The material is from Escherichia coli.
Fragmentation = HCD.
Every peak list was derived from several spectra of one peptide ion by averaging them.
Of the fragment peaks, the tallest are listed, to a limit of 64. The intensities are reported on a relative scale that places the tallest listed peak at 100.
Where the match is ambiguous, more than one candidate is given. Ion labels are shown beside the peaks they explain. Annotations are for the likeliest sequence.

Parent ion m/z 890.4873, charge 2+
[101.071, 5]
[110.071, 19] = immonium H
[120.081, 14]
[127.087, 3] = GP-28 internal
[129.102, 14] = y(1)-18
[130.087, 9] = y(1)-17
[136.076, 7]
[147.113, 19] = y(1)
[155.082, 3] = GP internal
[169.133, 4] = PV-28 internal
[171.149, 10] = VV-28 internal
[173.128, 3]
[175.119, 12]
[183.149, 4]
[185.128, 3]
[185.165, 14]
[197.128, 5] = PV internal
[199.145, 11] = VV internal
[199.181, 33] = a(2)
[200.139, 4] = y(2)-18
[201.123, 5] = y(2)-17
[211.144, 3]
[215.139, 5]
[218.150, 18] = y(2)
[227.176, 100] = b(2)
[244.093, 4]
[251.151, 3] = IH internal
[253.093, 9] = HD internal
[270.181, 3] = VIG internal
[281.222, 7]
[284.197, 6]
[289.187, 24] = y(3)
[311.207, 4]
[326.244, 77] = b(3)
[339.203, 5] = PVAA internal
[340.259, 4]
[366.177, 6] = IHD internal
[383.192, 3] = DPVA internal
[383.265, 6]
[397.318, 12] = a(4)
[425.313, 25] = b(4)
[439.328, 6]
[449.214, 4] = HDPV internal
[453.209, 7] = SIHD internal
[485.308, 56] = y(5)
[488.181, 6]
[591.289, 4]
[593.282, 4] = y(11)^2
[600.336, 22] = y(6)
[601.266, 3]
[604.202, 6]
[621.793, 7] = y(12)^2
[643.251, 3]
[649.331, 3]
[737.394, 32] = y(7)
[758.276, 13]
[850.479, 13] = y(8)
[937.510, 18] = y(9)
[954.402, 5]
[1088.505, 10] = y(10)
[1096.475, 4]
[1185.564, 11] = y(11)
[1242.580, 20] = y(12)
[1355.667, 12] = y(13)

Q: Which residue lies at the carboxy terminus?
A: That is lysine (K).

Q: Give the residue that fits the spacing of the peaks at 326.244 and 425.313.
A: The difference is 99.069, which corresponds to valine (V), residue mass 99.068.

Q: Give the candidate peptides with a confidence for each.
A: LLVVIGPC[+47.9847]SIHDPVAAK (firm)

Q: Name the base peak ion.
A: The peak at m/z 227.176 is assigned to b(2), which represents the first 2 residues (LL), charge 1+.